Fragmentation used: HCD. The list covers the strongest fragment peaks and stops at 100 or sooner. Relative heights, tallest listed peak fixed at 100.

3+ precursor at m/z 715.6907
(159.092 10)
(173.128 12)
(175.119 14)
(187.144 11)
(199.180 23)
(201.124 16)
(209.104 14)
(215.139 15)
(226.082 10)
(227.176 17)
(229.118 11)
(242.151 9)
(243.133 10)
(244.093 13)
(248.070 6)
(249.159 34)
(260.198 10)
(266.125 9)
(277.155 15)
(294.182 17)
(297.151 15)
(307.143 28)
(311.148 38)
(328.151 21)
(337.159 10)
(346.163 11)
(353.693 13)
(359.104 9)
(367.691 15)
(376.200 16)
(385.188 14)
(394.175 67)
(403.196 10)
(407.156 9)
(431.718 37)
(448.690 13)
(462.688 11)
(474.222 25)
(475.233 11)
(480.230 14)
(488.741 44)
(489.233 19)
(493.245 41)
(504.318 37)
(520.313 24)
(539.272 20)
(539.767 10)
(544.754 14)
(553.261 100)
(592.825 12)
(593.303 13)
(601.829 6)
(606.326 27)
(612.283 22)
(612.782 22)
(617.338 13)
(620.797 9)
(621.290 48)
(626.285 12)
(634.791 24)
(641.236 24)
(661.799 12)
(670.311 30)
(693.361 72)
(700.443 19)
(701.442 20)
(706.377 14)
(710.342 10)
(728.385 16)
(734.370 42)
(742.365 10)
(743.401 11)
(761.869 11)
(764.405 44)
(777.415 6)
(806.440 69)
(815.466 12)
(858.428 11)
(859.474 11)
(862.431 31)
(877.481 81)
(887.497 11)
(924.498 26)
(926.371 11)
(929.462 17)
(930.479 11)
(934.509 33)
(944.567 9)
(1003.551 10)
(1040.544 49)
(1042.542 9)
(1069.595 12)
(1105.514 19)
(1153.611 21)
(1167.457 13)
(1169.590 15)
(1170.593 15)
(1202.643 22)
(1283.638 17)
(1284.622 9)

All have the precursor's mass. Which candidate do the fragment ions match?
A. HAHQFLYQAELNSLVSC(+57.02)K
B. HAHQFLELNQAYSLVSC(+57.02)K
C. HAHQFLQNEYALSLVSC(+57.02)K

The answer is HAHQFLQNEYALSLVSC(+57.02)K, option C. Matches (b and y ions) = 12 for A, 12 for B and 24 for C.

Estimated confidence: confident, 99%
Fragment ions:
- int LS-CO, 173.13
- int LS, 201.12
- b2, 209.10
- int NE-H2O, 226.08
- int LQ, 242.15
- int NE, 244.09
- int SC(+57.02), 248.07
- int HQ, 266.13
- y2, 307.14
- b5++, 311.15
- b3-H2O, 328.15
- int AHQ, 337.16
- b3, 346.16
- b6++, 367.69
- y3, 394.18
- int NEY, 407.16
- b7++, 431.72
- b4, 474.22
- y4-H2O, 475.23
- b8-NH3++, 480.23
- b8++, 488.74
- y4, 493.25
- b9-NH3++, 544.75
- b9++, 553.26
- y5, 606.33
- b5, 621.29
- b10-NH3++, 626.29
- b10++, 634.79
- b11-NH3++, 661.80
- b11++, 670.31
- y6, 693.36
- a6, 706.38
- b6, 734.37
- y7, 806.44
- y8-H2O, 859.47
- b7, 862.43
- y8, 877.48
- y9, 1040.54
- b9, 1105.51
- y10, 1169.59
- y10 M+1, 1170.59
- y11, 1283.64